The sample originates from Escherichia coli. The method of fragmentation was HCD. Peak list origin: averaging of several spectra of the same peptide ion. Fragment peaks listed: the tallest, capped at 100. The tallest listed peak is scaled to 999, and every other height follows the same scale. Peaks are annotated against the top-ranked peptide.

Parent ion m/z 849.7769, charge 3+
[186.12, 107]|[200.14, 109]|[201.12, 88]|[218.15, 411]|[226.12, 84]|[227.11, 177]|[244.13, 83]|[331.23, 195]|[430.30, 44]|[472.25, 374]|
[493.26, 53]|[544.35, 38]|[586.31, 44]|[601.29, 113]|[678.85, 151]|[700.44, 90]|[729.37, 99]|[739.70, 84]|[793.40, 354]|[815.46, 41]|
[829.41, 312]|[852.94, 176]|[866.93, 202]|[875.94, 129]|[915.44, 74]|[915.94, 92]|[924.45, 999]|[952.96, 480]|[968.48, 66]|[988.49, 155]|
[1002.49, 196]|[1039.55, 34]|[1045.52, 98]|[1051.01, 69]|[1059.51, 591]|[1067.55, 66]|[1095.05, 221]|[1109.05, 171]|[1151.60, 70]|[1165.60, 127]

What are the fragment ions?
218.15 (y(2) +AK); 331.23 (y(3) +L); 430.30 (y(4) +V); 544.35 (y(5) +N); 700.44 (y(7) +GV); 815.46 (y(8) +N[Deamidated]); 472.25 (b(4)); 601.29 (b(5) +E); 829.41 (b(7) +ID); 493.26 (b(8)++ +R); 586.31 (b(10)++ +VS); 678.85 (b(12)++ +GQ); 729.37 (b(13)++ +T); 793.40 (b(14)++ +Q); 866.93 (b(15)++ +F); 924.45 (b(16)++ +N[Deamidated]); 952.96 (b(17)++ +G); 1002.49 (b(18)++ +V); 1059.51 (b(19)++ +N); 1109.05 (b(20)++ +V); 1165.60 (b(21)++ +L); 200.14 (y(2)-H2O); 201.12 (y(2)-NH3); 227.11 (b(2)-NH3); 968.48 (b(8)-NH3); 1067.55 (b(9)-NH3); 915.44 (b(16)-H2O++); 915.94 (b(16)-NH3++); 1051.01 (b(19)-NH3++); 226.12 (VSG-H2O internal); 244.13 (VSG internal)

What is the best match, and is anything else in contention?
SRLDEIDRVSGQTQFN[Deamidated]GVNVLAK [near certain]

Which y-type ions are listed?
y2, y3, y4, y5, y7 and y8.

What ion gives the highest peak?
The peak at m/z 924.45 is the ion b(16)++, which here means the first 16 residues (SRLDEIDRVSGQTQFN), charge 2+.